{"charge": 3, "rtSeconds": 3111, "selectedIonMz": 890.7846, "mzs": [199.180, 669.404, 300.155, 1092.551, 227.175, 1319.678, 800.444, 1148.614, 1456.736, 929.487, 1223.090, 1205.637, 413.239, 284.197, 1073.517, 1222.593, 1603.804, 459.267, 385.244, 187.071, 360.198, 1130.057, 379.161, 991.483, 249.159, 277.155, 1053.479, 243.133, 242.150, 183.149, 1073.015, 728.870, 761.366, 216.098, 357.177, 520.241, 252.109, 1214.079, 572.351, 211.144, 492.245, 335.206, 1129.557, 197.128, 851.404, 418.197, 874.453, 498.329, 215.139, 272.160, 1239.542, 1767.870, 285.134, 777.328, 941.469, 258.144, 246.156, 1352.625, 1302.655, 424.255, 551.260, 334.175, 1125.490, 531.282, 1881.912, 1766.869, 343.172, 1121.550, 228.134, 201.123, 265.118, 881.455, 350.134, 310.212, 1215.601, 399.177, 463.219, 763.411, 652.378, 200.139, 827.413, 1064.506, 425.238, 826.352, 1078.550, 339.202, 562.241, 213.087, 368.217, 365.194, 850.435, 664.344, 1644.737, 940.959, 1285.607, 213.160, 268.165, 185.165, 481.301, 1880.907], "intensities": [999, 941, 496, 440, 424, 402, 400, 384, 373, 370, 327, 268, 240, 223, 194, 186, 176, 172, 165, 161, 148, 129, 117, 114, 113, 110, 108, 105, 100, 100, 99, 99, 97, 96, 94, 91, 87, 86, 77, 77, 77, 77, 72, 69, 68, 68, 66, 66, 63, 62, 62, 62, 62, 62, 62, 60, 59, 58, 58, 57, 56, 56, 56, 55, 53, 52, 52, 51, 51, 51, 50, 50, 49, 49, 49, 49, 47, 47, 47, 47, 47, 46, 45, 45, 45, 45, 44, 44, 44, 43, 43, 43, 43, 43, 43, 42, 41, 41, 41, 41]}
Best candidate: LLGELYTNYFHNLYEMPIVNAR, 99%
Modified residues: none; Formula: C124H184N30O34S; Mass error: +0.3 ppm; Bonds covered: 19 of 21; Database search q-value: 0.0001; Organism: Methanothermobacter thermautotrophicus; Precursor neutral mass: 2669.332 Da
Matched peaks: {"a2": 199.180, "y6": 669.404, "int. LGE": 300.155, "y9": 1092.551, "b2": 227.175, "y11": 1319.678, "y7": 800.444, "y12": 1456.736, "y8": 929.487, "y20^2+ M+1": 1223.090, "y10": 1205.637, "b4": 413.239, "b3": 284.197, "y17^2+ M+1": 1073.517, "y20^2+": 1222.593, "y13": 1603.804, "y4": 459.267, "a4": 385.244, "int. GE": 187.071, "y3": 360.198, "y18^2+ M+1": 1130.057, "int. YTN": 379.161, "y16^2+": 991.483, "int. LY-CO": 249.159, "int. LY": 277.155, "int. EL": 243.133, "int. PI-CO": 183.149, "y17^2+": 1073.015, "y12^2+": 728.870, "int. TN": 216.098, "int. NLYE": 520.241, "int. HN": 252.109, "y20-NH3^2+": 1214.079, "y5": 572.351, "int. PI": 211.144, "int. LYTN": 492.245, "y6^2+": 335.206, "y18^2+": 1129.557, "int. EL-CO": 215.139, "y14 M+1": 1767.870, "int. FH": 285.134, "y15^2+ M+1": 941.469, "y2": 246.156, "y11-NH3": 1302.655, "int. PIVN": 424.255, "y15 M+1": 1881.912, "y14": 1766.869, "y3-NH3": 343.172, "int. NL": 228.134, "int. YT": 265.118, "int. PIV": 310.212, "int. FHN": 399.177, "int. GELY": 463.219, "y6-NH3": 652.378, "int. NL-CO": 200.139, "y17-NH3^2+": 1064.506, "int. NYFH": 562.241, "int. HNL": 365.194, "y15^2+": 940.959, "int. IV": 213.160, "int. IV-CO": 185.165, "y15": 1880.907}

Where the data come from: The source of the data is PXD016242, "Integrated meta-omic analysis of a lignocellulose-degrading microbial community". The digestion used trypsin. Fragmentation: HCD; instrument: Q Exactive.